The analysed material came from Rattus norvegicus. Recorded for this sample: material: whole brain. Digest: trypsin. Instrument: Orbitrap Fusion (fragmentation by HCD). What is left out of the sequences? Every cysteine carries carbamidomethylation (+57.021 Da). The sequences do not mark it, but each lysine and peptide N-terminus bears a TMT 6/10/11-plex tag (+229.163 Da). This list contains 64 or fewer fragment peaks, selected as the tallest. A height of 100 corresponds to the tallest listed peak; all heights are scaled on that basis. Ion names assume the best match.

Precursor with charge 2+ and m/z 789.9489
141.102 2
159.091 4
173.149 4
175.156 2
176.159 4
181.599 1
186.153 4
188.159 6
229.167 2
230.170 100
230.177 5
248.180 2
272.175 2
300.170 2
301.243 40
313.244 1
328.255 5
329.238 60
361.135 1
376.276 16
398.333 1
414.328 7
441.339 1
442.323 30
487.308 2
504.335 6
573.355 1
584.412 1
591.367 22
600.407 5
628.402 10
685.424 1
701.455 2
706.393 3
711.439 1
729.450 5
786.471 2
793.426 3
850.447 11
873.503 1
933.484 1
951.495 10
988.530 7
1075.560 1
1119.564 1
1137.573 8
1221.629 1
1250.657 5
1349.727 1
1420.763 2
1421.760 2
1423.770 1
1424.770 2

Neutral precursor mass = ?
In daltons, 1577.883, from (m/z − 1.00728) × 2.

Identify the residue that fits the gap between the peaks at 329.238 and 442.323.
The difference is 113.085, which corresponds to leucine or isoleucine (L/I), residue mass 113.084.

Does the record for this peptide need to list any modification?
Nope.

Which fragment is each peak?
376.276 (y1+ +K), 504.335 (y2+ +Q), 591.367 (y3+ +S), 706.393 (y4+ +D), 793.426 (y5+ +S), 850.447 (y6+ +G), 951.495 (y7+ +T), 1137.573 (y8+ +W), 1250.657 (y9+ +I), 329.238 (b1+ +V), 442.323 (b2+ +I), 628.402 (b3+ +W), 729.450 (b4+ +T), 786.471 (b5+ +G), 873.503 (b6+ +S), 988.530 (b7+ +D), 1075.560 (b8+ +S), 487.308 (y2-NH3+), 573.355 (y3-H2O+), 933.484 (y7-H2O+), 1119.564 (y8-H2O+), 711.439 (b4-H2O+), 301.243 (a1+), 414.328 (a2+), 600.407 (a3+), 701.455 (a4+), 272.175 (int IW-CO), 300.170 (int IW), 361.135 (int TGSD), 159.091 (immonium W), 230.170 (intact tag)

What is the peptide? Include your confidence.
VIWTGSDSQK
Estimated confidence: 0.99

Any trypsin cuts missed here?
Zero.

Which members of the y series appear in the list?
y1, y2, y3, y4, y5, y6, y7, y8 and y9.